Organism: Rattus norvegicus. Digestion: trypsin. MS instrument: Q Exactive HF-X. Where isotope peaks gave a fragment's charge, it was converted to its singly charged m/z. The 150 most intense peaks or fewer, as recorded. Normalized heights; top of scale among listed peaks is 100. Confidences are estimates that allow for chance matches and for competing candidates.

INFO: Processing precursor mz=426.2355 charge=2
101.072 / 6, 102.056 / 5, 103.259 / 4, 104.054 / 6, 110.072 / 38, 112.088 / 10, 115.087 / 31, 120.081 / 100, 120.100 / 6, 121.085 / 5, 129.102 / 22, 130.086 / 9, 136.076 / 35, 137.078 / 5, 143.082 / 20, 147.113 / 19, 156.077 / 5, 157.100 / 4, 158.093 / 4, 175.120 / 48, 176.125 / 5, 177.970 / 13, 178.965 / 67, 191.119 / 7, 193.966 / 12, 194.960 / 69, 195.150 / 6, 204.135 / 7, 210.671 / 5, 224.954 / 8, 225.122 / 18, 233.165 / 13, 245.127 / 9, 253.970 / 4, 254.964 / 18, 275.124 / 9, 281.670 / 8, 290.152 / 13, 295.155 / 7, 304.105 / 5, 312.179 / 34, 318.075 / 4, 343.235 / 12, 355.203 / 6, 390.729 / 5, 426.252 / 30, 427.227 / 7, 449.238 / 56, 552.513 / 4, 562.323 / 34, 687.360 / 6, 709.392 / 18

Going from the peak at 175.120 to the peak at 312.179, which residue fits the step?
Between the peaks lies a gap of 137.059, matching histidine (H), for which the residue mass is 137.059.

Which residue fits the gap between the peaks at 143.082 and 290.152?
The residue mass of phenylalanine (F) is 147.068, which matches the gap of 147.070.

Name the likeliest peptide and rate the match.
AAFIHHR 95%

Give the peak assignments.
110.072 = immonium H, 112.088 = immonium R-NH3, 115.087 = a2, 120.081 = immonium F, 121.085 = immonium F isotope, 143.082 = b2, 158.093 = y1-NH3, 175.120 = y1, 176.125 = y1 isotope, 275.124 = HH internal, 290.152 = b3, 295.155 = y2-NH3, 312.179 = y2, 355.203 = y5(2+), 449.238 = y3, 562.323 = y4, 709.392 = y5

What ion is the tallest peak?
The ion immonium F accounts for m/z 120.081: the immonium ion of phenylalanine.

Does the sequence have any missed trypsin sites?
No.